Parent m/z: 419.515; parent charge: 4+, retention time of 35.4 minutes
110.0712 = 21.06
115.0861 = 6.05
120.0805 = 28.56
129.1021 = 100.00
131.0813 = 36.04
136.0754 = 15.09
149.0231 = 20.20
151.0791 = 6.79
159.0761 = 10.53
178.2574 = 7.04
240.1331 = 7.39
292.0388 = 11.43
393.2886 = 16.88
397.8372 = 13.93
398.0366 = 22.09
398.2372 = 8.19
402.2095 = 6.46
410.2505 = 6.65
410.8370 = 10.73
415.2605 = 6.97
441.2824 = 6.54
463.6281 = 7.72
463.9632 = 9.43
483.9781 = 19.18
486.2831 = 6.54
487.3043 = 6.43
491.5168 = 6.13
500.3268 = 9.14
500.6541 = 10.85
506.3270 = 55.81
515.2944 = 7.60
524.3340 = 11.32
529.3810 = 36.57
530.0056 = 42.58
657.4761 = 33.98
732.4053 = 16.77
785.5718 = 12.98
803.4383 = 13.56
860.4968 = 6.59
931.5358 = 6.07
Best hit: SASRIVFEKKLRIK - 0.99
PTMs: none
Monoisotopic mass: 1674.0305 Da
Backbone bonds with an ion: 7 of 13
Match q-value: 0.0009
Protein: Pigment epithelium-derived factor (SERPINF1, P36955)
Position in protein: 138-151
Organism: Homo sapiens
Order not fixed by the main ion series: S3-R4, V6-E8, L11-K14
Peaks accounted for:
110.0712 = 21.06 <n/a>
115.0861 = 6.05 <n/a>
120.0805 = 28.56 <immonium F>
129.1021 = 100.00 <y1-18>
131.0813 = 36.04 <a2>
136.0754 = 15.09 <n/a>
149.0231 = 20.20 <n/a>
151.0791 = 6.79 <n/a>
159.0761 = 10.53 <b2>
178.2574 = 7.04 <n/a>
240.1331 = 7.39 <n/a>
292.0388 = 11.43 <n/a>
393.2886 = 16.88 <y6^2>
397.8372 = 13.93 <n/a>
398.0366 = 22.09 <n/a>
398.2372 = 8.19 <n/a>
402.2095 = 6.46 <b4>
410.2505 = 6.65 <n/a>
410.8370 = 10.73 <n/a>
415.2605 = 6.97 <prec-17^4>
441.2824 = 6.54 <n/a>
463.6281 = 7.72 <n/a>
463.9632 = 9.43 <n/a>
483.9781 = 19.18 <n/a>
486.2831 = 6.54 <n/a>
487.3043 = 6.43 <n/a>
491.5168 = 6.13 <n/a>
500.3268 = 9.14 <n/a>
500.6541 = 10.85 <n/a>
506.3270 = 55.81 <y12^3>
515.2944 = 7.60 <b5>
524.3340 = 11.32 <n/a>
529.3810 = 36.57 <y4>
530.0056 = 42.58 <y13^3>
657.4761 = 33.98 <y5>
732.4053 = 16.77 <n/a>
785.5718 = 12.98 <y6>
803.4383 = 13.56 <n/a>
860.4968 = 6.59 <n/a>
931.5358 = 6.07 <n/a>

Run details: Sample origin: Homo sapiens. Sample details: material: brain tumor tissue; clinical group: medulloblastoma; extract: HLA class II immunoprecipitation (Tü39 and L243). Sample preparation did not include digestion with a protease. The instrument in this experiment was Orbitrap Fusion Lumos; ions were fragmented by HCD.